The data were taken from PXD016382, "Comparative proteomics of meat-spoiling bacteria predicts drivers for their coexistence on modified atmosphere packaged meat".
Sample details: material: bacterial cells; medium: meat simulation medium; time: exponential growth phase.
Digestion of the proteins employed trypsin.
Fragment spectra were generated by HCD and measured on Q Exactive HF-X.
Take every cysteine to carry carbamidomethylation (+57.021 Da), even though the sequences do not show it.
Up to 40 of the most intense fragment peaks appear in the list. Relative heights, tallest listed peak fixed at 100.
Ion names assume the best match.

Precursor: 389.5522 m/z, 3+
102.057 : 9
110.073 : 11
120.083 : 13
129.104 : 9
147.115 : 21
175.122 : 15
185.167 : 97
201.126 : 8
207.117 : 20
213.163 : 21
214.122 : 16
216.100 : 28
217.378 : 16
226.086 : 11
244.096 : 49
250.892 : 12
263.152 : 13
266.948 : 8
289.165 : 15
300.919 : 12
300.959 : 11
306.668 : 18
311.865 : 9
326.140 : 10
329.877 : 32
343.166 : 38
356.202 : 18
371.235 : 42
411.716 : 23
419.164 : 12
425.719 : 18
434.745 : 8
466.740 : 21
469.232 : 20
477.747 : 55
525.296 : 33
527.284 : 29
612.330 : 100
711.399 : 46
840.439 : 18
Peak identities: 175.12: y1, 289.17: y2, 525.30: y4, 263.15: y4++, 612.33: y5, 306.67: y5++, 711.40: y6, 356.20: y6++, 840.44: y7, 477.75: y8++, 527.28: y9++, 213.16: b2, 411.72: y7-H2O++, 469.23: y8-NH3++, 185.17: a2, 214.12: int VN, 216.10: int NE-CO, 226.09: int NE-H2O, 244.10: int NE, 343.17: int VNE, 102.06: Imm-E, 110.07: Imm-H
Best hit: IVNEVSHVNR
Reliability: almost certain, 99%
Modified residues: none
Calculated mass: 1165.6204 Da
Mass error: +12.3 ppm
Bond coverage: 8 of 9
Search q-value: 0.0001
Precursor neutral mass: 1165.635 Da
Order not fixed by the main ion series: H7-V8